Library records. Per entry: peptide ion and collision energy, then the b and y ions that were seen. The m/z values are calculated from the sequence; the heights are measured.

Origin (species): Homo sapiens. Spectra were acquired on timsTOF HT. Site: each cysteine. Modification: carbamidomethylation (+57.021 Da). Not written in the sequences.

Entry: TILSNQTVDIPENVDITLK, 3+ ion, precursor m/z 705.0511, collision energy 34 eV
328.22 | 88 b3
474.33 | 30 y4
514.78 | 100 y9 2+
529.30 | 50 b5
571.33 | 49 y10 2+
589.36 | 64 y5
657.36 | 85 b6
688.42 | 32 y6
758.40 | 36 b7
802.47 | 39 y7
857.47 | 50 b8
931.51 | 50 y8
972.50 | 49 b9
1028.56 | 16 y9
1141.65 | 21 y10
1256.67 | 29 y11

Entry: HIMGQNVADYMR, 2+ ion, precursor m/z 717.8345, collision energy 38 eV
251.15 | 100 b2
382.19 | 46 b3
439.21 | 31 b4
469.22 | 15 y3
567.27 | 18 b5
584.25 | 36 y4
655.29 | 17 y5
681.31 | 20 b6
754.36 | 11 y6
780.38 | 31 b7
851.42 | 55 b8
868.40 | 54 y7
966.45 | 20 b9
996.46 | 14 y8
1053.48 | 48 y9
1129.51 | 19 b10
1184.52 | 33 y10
1297.60 | 19 y11

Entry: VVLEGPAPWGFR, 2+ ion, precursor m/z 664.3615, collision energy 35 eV
322.19 | 62 y2
498.29 | 100 b5
565.29 | 57 y4
662.34 | 99 y5
830.43 | 80 y7
887.45 | 63 y8
1016.49 | 44 y9

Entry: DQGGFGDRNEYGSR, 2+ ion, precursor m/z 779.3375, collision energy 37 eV
358.14 | 100 b4
482.24 | 54 y4
611.28 | 100 y5
725.32 | 40 y6
1076.44 | 32 b10

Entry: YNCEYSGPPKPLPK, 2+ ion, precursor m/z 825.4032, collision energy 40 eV
244.17 | 100 y2
438.14 | 63 b3
454.30 | 71 y4
567.19 | 44 b4
776.50 | 60 y7
833.52 | 87 y8
920.56 | 78 y9
1083.62 | 31 y10

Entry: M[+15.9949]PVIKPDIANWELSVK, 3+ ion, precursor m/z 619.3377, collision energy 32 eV
245.10 | 68 b2
333.21 | 88 y3
344.16 | 84 b3
585.34 | 25 b5
641.34 | 56 b11 2+
705.86 | 58 b12 2+
761.42 | 99 y6
762.40 | 53 b13 2+
797.42 | 100 b7
875.46 | 34 y7
1095.59 | 95 b10
1271.66 | 44 y11